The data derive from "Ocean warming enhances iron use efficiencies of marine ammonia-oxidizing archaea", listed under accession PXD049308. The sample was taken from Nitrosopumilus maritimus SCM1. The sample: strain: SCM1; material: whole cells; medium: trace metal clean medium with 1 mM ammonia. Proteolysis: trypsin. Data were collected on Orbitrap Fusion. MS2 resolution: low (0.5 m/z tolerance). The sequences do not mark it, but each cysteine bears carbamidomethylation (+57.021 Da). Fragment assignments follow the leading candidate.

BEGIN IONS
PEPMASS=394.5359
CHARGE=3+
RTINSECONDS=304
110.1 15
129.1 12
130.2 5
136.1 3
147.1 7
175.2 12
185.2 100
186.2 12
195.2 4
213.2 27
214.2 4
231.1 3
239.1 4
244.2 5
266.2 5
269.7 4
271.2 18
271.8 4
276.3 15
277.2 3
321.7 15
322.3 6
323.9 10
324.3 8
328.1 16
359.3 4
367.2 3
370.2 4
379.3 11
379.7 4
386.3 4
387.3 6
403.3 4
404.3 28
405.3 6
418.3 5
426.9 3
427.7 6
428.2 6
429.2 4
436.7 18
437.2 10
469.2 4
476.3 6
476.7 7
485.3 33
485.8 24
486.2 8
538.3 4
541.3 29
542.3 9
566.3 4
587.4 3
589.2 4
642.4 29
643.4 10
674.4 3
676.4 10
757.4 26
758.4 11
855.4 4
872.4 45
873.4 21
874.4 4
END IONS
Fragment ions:
y1 +R 175.2
y2 +T 276.3
y3 +Q 404.3
y4 +H 541.3
y5 +T 642.4
y6 +D 757.4
y6²⁺ 379.3
y7 +D 872.4
y7²⁺ 436.7
y8²⁺ +P 485.3
y8³⁺ 323.9
b2 +LV 213.2
y3-H2O 386.3
y3-NH3 387.3
y7-NH3 855.4
b2-H2O 195.2
a2 185.2
Imm-H 110.1
y3 iso1 405.3
y4 iso1 542.3
y5 iso1 643.4
y6 iso1 758.4
y7 iso1 873.4
Proposed peptide: LVPDDTHQTR
Estimated confidence: almost certain
Chemical formula: C49H80N16O18
Precursor error: +1.9 ppm
Explained intensity: 64%
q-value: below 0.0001
Source protein: Histidine kinase (Nmar_0556, A9A239)
Species: Nitrosopumilus maritimus
Neutral mass: 1180.586 Da
Order not fixed by the main ion series: L1-V2